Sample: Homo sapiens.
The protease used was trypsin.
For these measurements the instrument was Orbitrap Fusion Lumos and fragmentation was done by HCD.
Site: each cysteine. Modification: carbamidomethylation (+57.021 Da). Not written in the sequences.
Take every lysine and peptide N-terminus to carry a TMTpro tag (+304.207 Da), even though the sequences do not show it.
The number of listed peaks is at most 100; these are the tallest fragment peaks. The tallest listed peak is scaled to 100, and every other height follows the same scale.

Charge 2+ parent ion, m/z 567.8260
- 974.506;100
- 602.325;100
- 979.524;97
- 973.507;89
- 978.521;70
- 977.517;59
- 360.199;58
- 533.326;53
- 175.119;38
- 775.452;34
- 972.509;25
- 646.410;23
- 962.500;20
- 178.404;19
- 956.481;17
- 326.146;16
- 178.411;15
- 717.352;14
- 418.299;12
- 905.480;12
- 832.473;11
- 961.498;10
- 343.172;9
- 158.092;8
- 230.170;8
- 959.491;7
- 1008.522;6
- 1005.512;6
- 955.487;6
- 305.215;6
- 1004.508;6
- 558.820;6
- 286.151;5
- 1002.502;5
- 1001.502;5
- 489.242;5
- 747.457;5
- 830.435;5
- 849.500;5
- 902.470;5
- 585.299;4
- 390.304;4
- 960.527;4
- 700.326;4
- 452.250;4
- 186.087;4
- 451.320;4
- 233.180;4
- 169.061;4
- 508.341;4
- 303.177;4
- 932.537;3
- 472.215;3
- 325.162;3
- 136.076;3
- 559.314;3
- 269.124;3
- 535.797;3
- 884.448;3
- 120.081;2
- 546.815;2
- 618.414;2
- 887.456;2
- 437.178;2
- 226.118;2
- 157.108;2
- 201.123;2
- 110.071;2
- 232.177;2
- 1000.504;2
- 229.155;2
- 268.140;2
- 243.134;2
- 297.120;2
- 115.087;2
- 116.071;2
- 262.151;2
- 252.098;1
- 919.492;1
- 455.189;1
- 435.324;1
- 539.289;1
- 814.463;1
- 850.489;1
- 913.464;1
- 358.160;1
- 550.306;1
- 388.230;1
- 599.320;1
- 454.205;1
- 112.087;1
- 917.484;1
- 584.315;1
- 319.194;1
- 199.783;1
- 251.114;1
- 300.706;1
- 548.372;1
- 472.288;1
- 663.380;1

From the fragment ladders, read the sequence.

For the precursor at m/z 567.8260 in charge state 2+, the neutral mass is 1133.637 Da.

y ladder (C-terminus first), start = water + proton (19.018):
y1 175.119: +156.101 = R
y2 303.177: +128.058 = Q
y3 360.199: +57.022 = G
y4 489.242: +129.043 = E
y5 602.325: +113.083 = L/I
y6 717.352: +115.027 = D
Subtracting the last y ion from MH+: 417.29 = L/I with the terminal +304.21

b ions, from the N-terminus, starting at a proton (1.007):
b1 418.299: +417.292 = L/I with the terminal +304.21
b2 533.326: +115.027 = D
b3 646.410: +113.084 = L/I
b4 775.452: +129.042 = E
b5 832.473: +57.021 = G
b6 960.527: +128.054 = Q
Gap between the last b ion and the whole peptide (MH+, less water): 156.11 = R

Peptide matched to the spectrum: LDLEGQR, computed mass 1133.637 Da. Note that the steps do not separate L from I.

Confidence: 99%
Peak annotations:
602.325 y5
360.199 y3
533.326 b2
175.119 y1
775.452 b4
646.410 b3
717.352 y6
418.299 b1
832.473 b5
343.172 y3-17
158.092 y1-17
305.215 intact tag
558.820 prec-18^2
286.151 y2-17
489.242 y4
747.457 a4
585.299 y5-17
390.304 a1
960.527 b6
700.326 y6-17
303.177 y2
932.537 a6
472.215 y4-17
559.314 prec-17^2
618.414 a3
157.108 y1-18
814.463 b5-18
358.160 DLE internal
112.087 imm R-17
584.315 y5-18